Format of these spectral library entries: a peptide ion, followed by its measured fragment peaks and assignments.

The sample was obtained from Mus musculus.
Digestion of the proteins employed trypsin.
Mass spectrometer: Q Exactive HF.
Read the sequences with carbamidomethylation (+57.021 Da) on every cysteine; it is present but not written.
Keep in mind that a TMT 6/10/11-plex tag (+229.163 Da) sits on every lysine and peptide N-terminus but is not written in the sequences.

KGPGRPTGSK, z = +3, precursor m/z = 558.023
156.124	7	?
158.136	10	?
159.133	8	?
173.150	7	?
176.160	9	?
188.160	8	?
230.171	90	whole tag
376.277	15	y1
403.249	6	?
430.302	6	?
455.309	9	?
456.806	42	?
469.303	9	b5-NH3(2+)
477.817	19	b5(2+)
520.331	14	y3
552.015	9	parent-H2O(3+)
552.347	41	parent-NH3(3+)
587.429	11	b1
621.378	10	y4
644.453	6	b2
649.388	7	?
657.901	28	?
718.432	48	y5
721.947	11	?
748.954	25	?
749.454	40	?
755.478	7	?
757.466	56	?
757.966	100	?
815.552	10	?
1068.604	6	y9-NH3
1338.782	9	?
1339.776	9	?
1340.770	10	?
1344.797	7	?
1345.794	7	?
1355.799	22	?
1357.797	34	?
1361.818	18	?
1363.815	17	?
Posterior probability: 0.99

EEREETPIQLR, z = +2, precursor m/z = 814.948
101.072	13	Imm-Q
158.093	26	y1-NH3
175.119	100	y1
183.149	16	?
230.171	88	whole tag
288.204	13	y2
317.203	21	?
339.203	21	PIQ internal
359.213	21	b1
430.287	21	?
488.255	20	b2
501.324	20	?
528.763	19	?
571.320	21	y9(2+)
593.320	18	?
602.336	20	?
607.319	15	b8(2+)
626.399	26	y5
629.383	17	?
635.842	33	y10(2+)
657.350	15	?
671.347	35	b9(2+)
683.420	13	?
727.447	26	y6
756.375	13	b4-NH3
784.421	13	?
784.928	40	?
792.933	24	?
806.433	90	parent-NH3(2+)
856.492	16	y7
874.450	13	a5
885.416	19	b5-NH3
902.444	16	b5
985.539	16	y8
986.455	23	?
1185.636	20	a8
1213.631	13	b8
1426.778	18	?
1454.736	14	?
1456.738	13	?
Posterior probability: 0.99

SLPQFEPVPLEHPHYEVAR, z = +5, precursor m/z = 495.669
102.056	9	Imm-E
110.072	35	Imm-H
115.087	10	?
120.081	69	Imm-F
166.061	6	?
169.134	40	PV-CO internal
175.119	11	y1
183.150	18	LP-CO internal
197.129	8	PV internal
211.145	10	LP internal
221.104	10	?
226.119	10	PQ internal
230.170	14	whole tag
235.119	23	HP internal
249.099	7	EH-H2O internal
249.124	10	FE-CO internal
267.109	10	EH internal
277.119	6	FE internal
289.208	8	a1
317.203	46	b1
340.187	12	PLE internal
345.224	7	y3
387.699	7	y6(2+)
402.292	23	a2
408.188	8	?
412.276	7	b2-H2O
430.287	100	b2
436.225	8	y7(2+)
449.251	6	?
474.267	7	y4
477.246	7	PLEH internal
544.366	9	?
627.406	8	a4
637.332	17	y5
655.399	30	b4
674.345	15	y11(2+)
774.391	12	y6
871.444	70	y7
1008.500	7	y8
1137.545	6	y9
Posterior probability: 0.99